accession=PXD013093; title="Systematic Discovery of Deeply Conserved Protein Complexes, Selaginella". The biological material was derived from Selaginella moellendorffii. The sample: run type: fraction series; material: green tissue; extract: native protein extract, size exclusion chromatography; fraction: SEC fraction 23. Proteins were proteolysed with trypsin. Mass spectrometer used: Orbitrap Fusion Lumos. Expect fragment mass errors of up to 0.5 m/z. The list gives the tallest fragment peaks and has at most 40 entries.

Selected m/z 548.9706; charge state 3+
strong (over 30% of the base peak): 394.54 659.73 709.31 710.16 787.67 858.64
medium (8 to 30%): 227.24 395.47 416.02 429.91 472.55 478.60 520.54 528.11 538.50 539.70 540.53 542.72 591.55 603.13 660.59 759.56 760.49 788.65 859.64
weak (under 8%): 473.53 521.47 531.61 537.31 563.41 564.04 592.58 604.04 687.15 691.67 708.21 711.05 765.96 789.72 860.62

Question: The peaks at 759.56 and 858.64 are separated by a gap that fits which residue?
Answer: The residue mass of valine (V) is 99.07, which matches the gap of 99.08.

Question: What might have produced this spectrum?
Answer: {"KDDLTGEVPVAFVVR": "99%"}

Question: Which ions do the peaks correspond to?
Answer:
- y7++, 394.54
- b8, 858.64
- y7, 787.67
- b7, 759.56
- b8 isotope, 859.64
- b8++, 429.91
- y7 isotope, 788.65
- y4, 520.54
- b10++ or y10-H2O++, 528.11
- b4, 472.55
- y5, 591.55
- b9++, 478.60
- b7 isotope, 760.49
- b2-NH3, 227.24
- b11++, 563.41
- y4 isotope, 521.47
- b4 isotope, 473.53
- y5 isotope, 592.58

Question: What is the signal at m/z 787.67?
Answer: At m/z 787.67: y7, corresponding to the last 7 residues (PVAFVVR), charge 1+.

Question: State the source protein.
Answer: 4-coumarate--CoA ligase (4CL1-2, D8SPQ0), residues 470 to 484 (shared; other genes: 1).